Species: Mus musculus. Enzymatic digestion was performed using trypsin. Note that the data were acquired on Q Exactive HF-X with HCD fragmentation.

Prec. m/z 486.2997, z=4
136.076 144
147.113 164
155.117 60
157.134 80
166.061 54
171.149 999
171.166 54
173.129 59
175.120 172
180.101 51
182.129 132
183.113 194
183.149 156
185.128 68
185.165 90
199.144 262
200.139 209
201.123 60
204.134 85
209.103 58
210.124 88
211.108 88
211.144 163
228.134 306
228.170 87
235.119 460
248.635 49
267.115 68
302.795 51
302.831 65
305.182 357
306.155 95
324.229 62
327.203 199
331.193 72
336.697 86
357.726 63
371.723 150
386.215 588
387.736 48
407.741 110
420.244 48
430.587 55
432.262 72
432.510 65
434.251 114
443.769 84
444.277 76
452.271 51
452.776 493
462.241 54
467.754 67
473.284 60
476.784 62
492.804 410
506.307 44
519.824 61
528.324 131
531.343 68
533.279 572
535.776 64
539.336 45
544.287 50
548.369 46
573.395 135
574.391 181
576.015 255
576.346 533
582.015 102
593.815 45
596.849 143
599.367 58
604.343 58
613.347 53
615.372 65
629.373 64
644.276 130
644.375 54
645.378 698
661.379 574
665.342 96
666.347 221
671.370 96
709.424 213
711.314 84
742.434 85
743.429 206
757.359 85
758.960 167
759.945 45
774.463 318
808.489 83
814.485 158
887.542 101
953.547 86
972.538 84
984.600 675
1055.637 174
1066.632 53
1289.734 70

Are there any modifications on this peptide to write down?
No.

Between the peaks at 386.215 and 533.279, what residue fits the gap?
Taking the difference yields 147.064, in agreement with phenylalanine (F), residue mass 147.068.

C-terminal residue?
R (arginine).

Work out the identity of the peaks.
175.120	y1+
386.215	y3+
533.279	y4+
661.379	y5+
331.193	y5++
774.463	y6+
387.736	y6++
984.600	y8+
492.804	y8++
596.849	y10++
1289.734	y11+
645.378	y11++
430.587	y11+++
709.424	y12++
473.284	y12+++
758.960	y13++
506.307	y13+++
808.489	y14++
539.336	y14+++
582.015	y15+++
199.144	b2+
327.203	b3+
887.542	b8+
444.277	b8++
1055.637	b10+
528.324	b10++
576.346	b11-NH3++
171.149	a2+
183.149	int PL-CO
200.139	int VQ-CO
209.103	int HA
211.144	int PL
228.134	int VQ
228.170	int VK
235.119	int PH
306.155	int PHA
324.229	int PLI
434.251	int KPHA
629.373	int PHAPLI

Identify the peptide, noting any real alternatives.
VVQVVKPHAPLIKFPNR, confident

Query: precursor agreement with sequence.
Theory gives m/z 486.2992; the error is then +1.1 ppm.

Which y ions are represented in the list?
y1, y3, y4, y5, y6, y8, y10, y11, y12, y13, y14 and y15.

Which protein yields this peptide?
Alpha-ketoglutarate dehydrogenase component 4 (Kgd4, Q9CQX8), residues 11 to 27; it is shared, with other genes numbering 1.

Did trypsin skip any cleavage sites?
1 missed: after K13.